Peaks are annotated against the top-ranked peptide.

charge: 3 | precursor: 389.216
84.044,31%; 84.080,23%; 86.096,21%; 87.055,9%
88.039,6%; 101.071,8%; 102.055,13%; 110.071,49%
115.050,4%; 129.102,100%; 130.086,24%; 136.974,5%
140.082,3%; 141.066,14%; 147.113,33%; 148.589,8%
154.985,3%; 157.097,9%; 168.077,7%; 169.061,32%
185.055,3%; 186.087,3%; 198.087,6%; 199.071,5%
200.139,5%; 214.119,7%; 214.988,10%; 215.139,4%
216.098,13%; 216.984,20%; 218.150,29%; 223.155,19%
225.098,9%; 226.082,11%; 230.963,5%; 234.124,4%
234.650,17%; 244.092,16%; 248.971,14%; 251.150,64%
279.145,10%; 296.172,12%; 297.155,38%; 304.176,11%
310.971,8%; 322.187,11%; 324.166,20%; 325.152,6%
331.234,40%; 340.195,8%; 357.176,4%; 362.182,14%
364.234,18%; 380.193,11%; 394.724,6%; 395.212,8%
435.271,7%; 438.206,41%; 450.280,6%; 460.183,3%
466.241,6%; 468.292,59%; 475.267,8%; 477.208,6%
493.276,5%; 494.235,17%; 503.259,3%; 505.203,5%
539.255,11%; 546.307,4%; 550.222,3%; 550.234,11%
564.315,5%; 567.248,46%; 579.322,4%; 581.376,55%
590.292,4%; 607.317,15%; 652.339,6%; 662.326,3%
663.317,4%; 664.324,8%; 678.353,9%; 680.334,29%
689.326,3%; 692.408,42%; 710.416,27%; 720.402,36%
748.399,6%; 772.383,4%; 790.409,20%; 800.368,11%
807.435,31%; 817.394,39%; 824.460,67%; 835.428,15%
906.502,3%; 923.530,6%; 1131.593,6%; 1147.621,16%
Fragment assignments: 84.044 imm(E-H2O); 84.080 imm(K-NH3); 86.096 imm(L/I); 87.055 imm(N); 101.071 a1; 102.055 imm(E); 110.071 imm(H); 115.050 internal-GG; 129.102 y1-H2O; 130.086 y1-NH3; 147.113 y1; 157.097 internal-GV; 168.077 b2-H2O; 169.061 b2-NH3; 186.087 b2; 200.139 y2-H2O; 214.119 internal-VN; 216.098 internal-NE-CO; 218.150 y2; 223.155 internal-LH-CO; 225.098 b3-H2O; 226.082 b3-NH3; 234.650 y4(2+); 244.092 internal-NE; 251.150 internal-LH; 322.187 internal-HLA; 324.166 b4-H2O; 325.152 b4-NH3; 331.234 y3; 357.176 internal-NEL; 362.182 internal-ELH-H2O; 364.234 internal-LHL; 380.193 internal-ELH; 435.271 internal-LHLA; 438.206 b5-H2O; 450.280 y4-H2O; 468.292 y4; 493.276 internal-ELHL; 494.235 internal-NELH; 567.248 b6-H2O; 581.376 y5; 680.334 b7-H2O; 692.408 y6-H2O; 710.416 y6; 807.435 y7-NH3; 817.394 b8-H2O; 824.460 y7; 906.502 y8-NH3; 923.530 y8
Top candidate: QGGVNELHLAK, probability 0.99
PTMs: none
Monoisotopic mass: 1164.6251 Da
Matched intensity: 72%
Bond coverage: 9 of 10
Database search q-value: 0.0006
Organism: Treponema denticola
Observed mass: 1164.626 Da
Order not shown by the fragments: Q1-G2

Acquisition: Protease used: trypsin. Acquisition instrument: LTQ Orbitrap. Fragment m/z values are singly charged equivalents where a charge could be assigned, and as recorded otherwise.